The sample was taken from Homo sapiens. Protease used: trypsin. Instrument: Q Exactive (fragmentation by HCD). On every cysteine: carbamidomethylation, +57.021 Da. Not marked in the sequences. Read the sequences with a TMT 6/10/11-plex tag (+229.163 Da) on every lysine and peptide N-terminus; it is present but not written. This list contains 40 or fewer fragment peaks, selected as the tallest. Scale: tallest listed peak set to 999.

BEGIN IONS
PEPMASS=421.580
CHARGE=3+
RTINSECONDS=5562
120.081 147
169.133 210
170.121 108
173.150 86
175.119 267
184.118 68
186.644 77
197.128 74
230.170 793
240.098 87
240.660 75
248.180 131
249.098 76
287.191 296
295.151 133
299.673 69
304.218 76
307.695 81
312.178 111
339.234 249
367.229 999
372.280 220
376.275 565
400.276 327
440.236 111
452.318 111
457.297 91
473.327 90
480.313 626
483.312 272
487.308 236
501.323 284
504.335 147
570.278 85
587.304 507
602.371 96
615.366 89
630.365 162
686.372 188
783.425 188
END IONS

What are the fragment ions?
y1 = 175.119, y2 = 312.178, y3 = 440.236, y4 = 587.304, y5 = 686.372, y6 = 783.425, b1 = 367.229, b1++ = 184.118, b2 = 480.313, b2++ = 240.660, y2-NH3 = 295.151, y4-NH3 = 570.278, a1 = 339.234, a2 = 452.318, PV-CO internal = 169.133, PV internal = 197.128, F immonium = 120.081, tag ion = 230.170

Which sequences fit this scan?
1) HLPVFQHR (confidence 0.99)

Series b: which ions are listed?
b1 and b2.

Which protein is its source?
Deaminated glutathione amidase (NIT1, Q86X76), residues 307 to 314.

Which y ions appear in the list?
y1, y2, y3, y4, y5 and y6.

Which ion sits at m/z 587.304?
Peak at m/z 587.304, assigned y4: the last 4 residues (FQHR), charge 1+.